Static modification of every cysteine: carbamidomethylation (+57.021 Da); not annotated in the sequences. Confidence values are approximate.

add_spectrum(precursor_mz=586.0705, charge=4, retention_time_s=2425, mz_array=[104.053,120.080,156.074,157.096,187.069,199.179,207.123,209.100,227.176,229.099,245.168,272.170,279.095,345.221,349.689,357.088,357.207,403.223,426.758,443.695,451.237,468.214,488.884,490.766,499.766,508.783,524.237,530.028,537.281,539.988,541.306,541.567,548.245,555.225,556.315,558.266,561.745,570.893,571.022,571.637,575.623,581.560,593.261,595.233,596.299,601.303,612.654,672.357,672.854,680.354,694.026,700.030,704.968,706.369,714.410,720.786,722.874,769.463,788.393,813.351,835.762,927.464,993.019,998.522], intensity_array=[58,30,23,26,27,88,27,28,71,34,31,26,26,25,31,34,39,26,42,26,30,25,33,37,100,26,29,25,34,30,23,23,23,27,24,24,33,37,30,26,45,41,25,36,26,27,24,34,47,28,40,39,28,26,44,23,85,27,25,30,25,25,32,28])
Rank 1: LLMLQNALTTMLPHHAGLNPR - highly likely, 90%
Modifications: none
Elemental formula: C103H173N31O27S2
Monoisotopic mass: 2340.2559 Da
Precursor mass error: -1.3 ppm
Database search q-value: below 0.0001
Source protein: Cleavage and polyadenylation specificity factor subunit 1 (CPSF1, Q10570)
Position in protein: 1359-1379
Species: Homo sapiens
Order not fixed by the main ion series: M3-L8, T10-L12, H14-A16, G17-N19, P20-R21
What each peak is: 272.170 y(2), 556.315 y(5), 451.237 y(8)^2, 998.522 y(9), 499.766 y(9)^2, 672.357 y(12)^2, 722.874 y(13)^2, 227.176 b(2), 927.464 y(17)-17^2, 199.179 a(2), 581.560 parent-18^4, 104.053 imm. M, 672.854 y(12)^2 M+1

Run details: Origin (species): Homo sapiens. Conditions of this sample: strain: HepaRG; material: differentiated HepaRG cells; genotype: vector control. The proteins had been digested by trypsin. MS used: 6550 iFunnel Q-TOF LC/MS.